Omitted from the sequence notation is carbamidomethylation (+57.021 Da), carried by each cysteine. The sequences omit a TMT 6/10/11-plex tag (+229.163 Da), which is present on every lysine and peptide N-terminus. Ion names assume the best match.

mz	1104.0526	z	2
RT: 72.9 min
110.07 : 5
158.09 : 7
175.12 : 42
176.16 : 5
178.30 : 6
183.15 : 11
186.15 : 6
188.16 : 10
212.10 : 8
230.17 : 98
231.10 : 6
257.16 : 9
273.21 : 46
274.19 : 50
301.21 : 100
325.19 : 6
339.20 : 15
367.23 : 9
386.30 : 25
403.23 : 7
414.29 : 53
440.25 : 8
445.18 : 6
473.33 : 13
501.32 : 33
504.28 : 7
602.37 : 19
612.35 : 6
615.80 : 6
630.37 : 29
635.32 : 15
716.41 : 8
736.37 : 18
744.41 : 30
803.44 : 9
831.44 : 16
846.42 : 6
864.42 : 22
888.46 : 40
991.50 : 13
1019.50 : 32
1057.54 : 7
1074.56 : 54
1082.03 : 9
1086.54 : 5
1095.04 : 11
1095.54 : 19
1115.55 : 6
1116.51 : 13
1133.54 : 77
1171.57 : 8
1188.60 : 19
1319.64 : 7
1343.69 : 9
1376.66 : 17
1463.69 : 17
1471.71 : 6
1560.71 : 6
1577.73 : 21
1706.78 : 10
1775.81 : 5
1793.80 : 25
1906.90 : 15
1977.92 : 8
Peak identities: 175.12 is y1; 274.19 is y2; 403.23 is y3; 504.28 is y4; 635.32 is y5; 736.37 is y6; 864.42 is y7; 1074.56 is y9; 1188.60 is y10; 1319.64 is y11; 1376.66 is y12; 1463.69 is y13; 1577.73 is y14; 1706.78 is y15; 1793.80 is y16; 1906.90 is y17; 301.21 is b1; 414.29 is b2; 501.32 is b3; 630.37 is b4; 744.41 is b5; 831.44 is b6; 888.46 is b7; 1019.50 is b8; 1133.54 is b9; 1343.69 is b11; 158.09 is y1-NH3; 257.16 is y2-NH3; 846.42 is y7-H2O; 1171.57 is y10-NH3; 1560.71 is y14-NH3; 1775.81 is y16-H2O; 612.35 is b4-H2O; 1116.51 is b9-NH3; 273.21 is a1; 386.30 is a2; 473.33 is a3; 602.37 is a4; 716.41 is a5; 803.44 is a6; 991.50 is a8; 1095.04 is prec-H2O^2+; 1095.54 is prec-NH3^2+; 212.10 is int. NP; 231.10 is int. TE; 325.19 is int. NPI; 339.20 is int. PIQ; 440.25 is int. PIQT; 230.17 is cleaved tag
Hits:
1. ALSENSGMNPIQTMTEVR (confidence 99%)
Intensity explained: 92% | Bond coverage: 16 of 17 | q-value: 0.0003 | Precursor neutral mass: 2206.091 Da | Residues the ladder does not order: P10-I11

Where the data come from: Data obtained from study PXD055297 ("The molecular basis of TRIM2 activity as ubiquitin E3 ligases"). The study covers Homo sapiens and Mus musculus. Sample details: method: TMT isobaric labelling, high pH reversed-phase fractionation, nanoLC-MS/MS DDA; fraction: fraction 11. Enzymatic digestion was performed using trypsin. Fragmentation was carried out by HCD.